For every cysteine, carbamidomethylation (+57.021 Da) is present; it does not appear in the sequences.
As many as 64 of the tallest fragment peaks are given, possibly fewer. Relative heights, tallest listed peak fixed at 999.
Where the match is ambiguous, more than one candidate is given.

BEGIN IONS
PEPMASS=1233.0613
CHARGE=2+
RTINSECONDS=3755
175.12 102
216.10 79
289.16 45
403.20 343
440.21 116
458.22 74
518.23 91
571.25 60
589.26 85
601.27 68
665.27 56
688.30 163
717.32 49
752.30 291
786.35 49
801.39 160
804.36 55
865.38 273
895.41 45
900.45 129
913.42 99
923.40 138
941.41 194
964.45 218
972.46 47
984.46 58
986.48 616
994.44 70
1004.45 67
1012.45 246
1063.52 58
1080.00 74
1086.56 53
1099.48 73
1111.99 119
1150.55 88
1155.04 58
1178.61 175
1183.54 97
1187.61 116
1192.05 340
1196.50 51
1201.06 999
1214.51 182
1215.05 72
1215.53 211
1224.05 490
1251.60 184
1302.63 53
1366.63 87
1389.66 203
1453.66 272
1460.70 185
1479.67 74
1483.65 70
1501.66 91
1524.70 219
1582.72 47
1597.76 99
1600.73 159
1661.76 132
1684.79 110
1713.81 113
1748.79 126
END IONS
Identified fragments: 175.12: y1+, 216.10: internal SQ, 289.16: y2+, 403.20: y3+, 440.21: b4-H2O+, 458.22: b4+, 518.23: y4+, 571.25: b5-H2O+, 589.26: b5+, 601.27: y5-CH4SO+, 665.27: y5+, 688.30: y6-CH4SO+, 717.32: b6+, 752.30: y6+, 786.35: b7-H2O+, 801.39: y7-CH4SO+, 804.36: b7+, 865.38: y7+, 900.45: y8-CH4SO+, 913.42: a8+, 923.40: b8-H2O+, 941.41: b8+, 964.45: y8+, 984.46: a9+, 994.44: b9-H2O+, 1004.45: y18++, 1012.45: b9+, 1063.52: y9+, 1080.00: y20-CH4SO++, 1086.56: y10-CH4SO+, 1099.48: b10+, 1111.99: y20++, 1150.55: y10+, 1187.61: y11-CH4SO+, 1196.50: b11-H2O+, 1201.06: parent-CH4SO++, 1214.51: b11+, 1224.05: parent-H2O++, 1251.60: y11+, 1302.63: y12-CH4SO+, 1366.63: y12+, 1389.66: y13-CH4SO+, 1453.66: y13+, 1460.70: y14-CH4SO+, 1483.65: b14-H2O+, 1501.66: b14+, 1524.70: y14+, 1582.72: b15-H2O+, 1597.76: y15-CH4SO+, 1600.73: b15+, 1661.76: y15+, 1684.79: y16-CH4SO+, 1713.81: b16+, 1748.79: y16+
Interpretation: ELSQMQSHASDTSVVLSM(+15.99)DNNR (0.99)
Precursor error: +4.9 ppm
Backbone bonds with an ion: 19 of 21
Stretches of unproven order: E1-L2, S3-Q4

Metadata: The origin of the sample is Homo sapiens. Conditions of this sample: material: saliva; clinical group: healthy; fraction: 1. Precursor fragmentation: HCD.